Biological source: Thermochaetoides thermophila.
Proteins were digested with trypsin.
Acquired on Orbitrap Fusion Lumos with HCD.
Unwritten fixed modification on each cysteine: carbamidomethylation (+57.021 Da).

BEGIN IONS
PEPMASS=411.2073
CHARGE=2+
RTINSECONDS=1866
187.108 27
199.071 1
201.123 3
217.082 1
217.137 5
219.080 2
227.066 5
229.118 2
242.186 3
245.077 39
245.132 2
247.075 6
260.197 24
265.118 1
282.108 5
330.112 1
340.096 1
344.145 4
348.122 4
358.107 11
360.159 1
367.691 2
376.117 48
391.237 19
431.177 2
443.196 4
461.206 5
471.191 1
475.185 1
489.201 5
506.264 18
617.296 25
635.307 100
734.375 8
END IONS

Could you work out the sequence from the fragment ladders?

The precursor, m/z 411.2073 with charge state 2+, has neutral mass 820.400 Da.

The y series goes from the C-terminus, and its starting value is water plus a proton (19.018):
y2 260.197: +241.179 = a gap consistent with K + L/I
y3 391.237: +131.040 = M
y4 506.264: +115.027 = D
y5 635.307: +129.043 = E
y6 734.375: +99.068 = V
Last y -> MH+ (whole peptide): 87.03 = S

b-ion series, N-terminus onward, starting at 1.007 (a proton):
b2 187.108: +186.101 = a gap consistent with S + V
b4 431.177: +244.069 = a gap consistent with D + E, or M(+15.99) + P
How far from the last b ion to MH+ minus water? 372.22 = residues not identified by this step

What the steps support is SVEDM<241.179>; they leave the rest open.

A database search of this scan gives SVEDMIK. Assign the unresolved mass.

241.179 = IK (calculated 241.179)
The peptide's calculated mass is 820.400 Da.

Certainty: 99%
Explained peaks:
b(2)+	187.108
int(VE-CO)	201.123
int(ED-CO)	217.082
int(MI-CO)	217.137
int(DM-CO)	219.080
int(ED-H2O)	227.066
int(VE)	229.118
y(2)-H2O+	242.186
int(ED)	245.077
int(MI)	245.132
int(DM)	247.075
y(2)+	260.197
int(VED)	344.145
int(EDM-H2O)	358.107
int(DMI)	360.159
y(6)++	367.691
int(EDM)	376.117
y(3)+	391.237
b(4)+	431.177
int(VEDM)	475.185
int(EDMI)	489.201
y(4)+	506.264
y(5)-H2O+	617.296
y(5)+	635.307
y(6)+	734.375